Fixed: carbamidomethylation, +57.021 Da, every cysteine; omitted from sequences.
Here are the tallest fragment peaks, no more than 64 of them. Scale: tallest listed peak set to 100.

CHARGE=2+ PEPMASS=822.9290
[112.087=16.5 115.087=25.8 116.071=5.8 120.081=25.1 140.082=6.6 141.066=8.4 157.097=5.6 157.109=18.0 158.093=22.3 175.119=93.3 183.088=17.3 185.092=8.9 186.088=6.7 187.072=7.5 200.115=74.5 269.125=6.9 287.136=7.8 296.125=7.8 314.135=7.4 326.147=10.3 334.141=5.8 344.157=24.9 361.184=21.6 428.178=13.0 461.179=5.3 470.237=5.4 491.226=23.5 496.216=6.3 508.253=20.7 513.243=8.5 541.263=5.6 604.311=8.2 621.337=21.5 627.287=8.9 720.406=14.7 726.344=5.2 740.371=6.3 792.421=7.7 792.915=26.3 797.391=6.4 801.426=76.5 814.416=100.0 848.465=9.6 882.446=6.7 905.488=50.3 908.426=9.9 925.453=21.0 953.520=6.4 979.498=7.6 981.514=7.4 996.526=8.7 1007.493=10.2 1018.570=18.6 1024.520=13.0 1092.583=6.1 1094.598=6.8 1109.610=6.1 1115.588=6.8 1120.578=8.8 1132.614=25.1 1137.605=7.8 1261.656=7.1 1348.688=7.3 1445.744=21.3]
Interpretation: (carb)-RPSENLGQVLFGER, near certain
Modifications: carbamylation on the N-terminus | Chemical formula: C70H113N23O23 | Calculated monoisotopic mass: 1643.8380 Da | Mass error: +3.3 ppm | Share of listed intensity explained: 77% | Protein: Transmembrane 9 superfamily member 2 (TM9SF2, Q99805) | Protein's organism: Homo sapiens | Measured neutral mass: 1643.843 Da | Residues the ladder does not order: G12-E13
Ion assignments:
[112.087=16.5 [imm(R-NH3)] 115.087=25.8 [n/a] 116.071=5.8 [n/a] 120.081=25.1 [imm(F)] 140.082=6.6 [n/a] 141.066=8.4 [n/a] 157.097=5.6 [int. PS-CO] 157.109=18.0 [y_1-H2O] 158.093=22.3 [y_1-NH3] 175.119=93.3 [y_1] 183.088=17.3 [n/a] 185.092=8.9 [int. PS] 186.088=6.7 [int. GQ] 187.072=7.5 [int. GE] 200.115=74.5 [b_1] 269.125=6.9 [n/a] 287.136=7.8 [y_2-NH3] 296.125=7.8 [int. PSE-H2O] 314.135=7.4 [int. PSE] 326.147=10.3 [n/a] 334.141=5.8 [int. FGE] 344.157=24.9 [y_3-NH3] 361.184=21.6 [y_3] 428.178=13.0 [int. PSEN] 461.179=5.3 [n/a] 470.237=5.4 [n/a] 491.226=23.5 [y_4-NH3] 496.216=6.3 [b_4-NH3] 508.253=20.7 [y_4] 513.243=8.5 [b_4] 541.263=5.6 [int. PSENL] 604.311=8.2 [y_5-NH3] 621.337=21.5 [y_5] 627.287=8.9 [b_5] 720.406=14.7 [y_6] 726.344=5.2 [n/a] 740.371=6.3 [b_6] 792.421=7.7 [n/a] 792.915=26.3 [n/a] 797.391=6.4 [b_7] 801.426=76.5 [n/a] 814.416=100.0 [prec-NH3(2+)] 848.465=9.6 [y_7] 882.446=6.7 [n/a] 905.488=50.3 [y_8] 908.426=9.9 [b_8-NH3] 925.453=21.0 [b_8] 953.520=6.4 [n/a] 979.498=7.6 [n/a] 981.514=7.4 [n/a] 996.526=8.7 [a_9] 1007.493=10.2 [b_9-NH3] 1018.570=18.6 [y_9] 1024.520=13.0 [b_9] 1092.583=6.1 [n/a] 1094.598=6.8 [n/a] 1109.610=6.1 [a_10] 1115.588=6.8 [y_10-NH3] 1120.578=8.8 [b_10-NH3] 1132.614=25.1 [y_10] 1137.605=7.8 [b_10] 1261.656=7.1 [y_11] 1348.688=7.3 [y_12] 1445.744=21.3 [y_13]]

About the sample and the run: The sample was obtained from Homo sapiens. Enzymatic digestion was performed using trypsin. These are HCD spectra.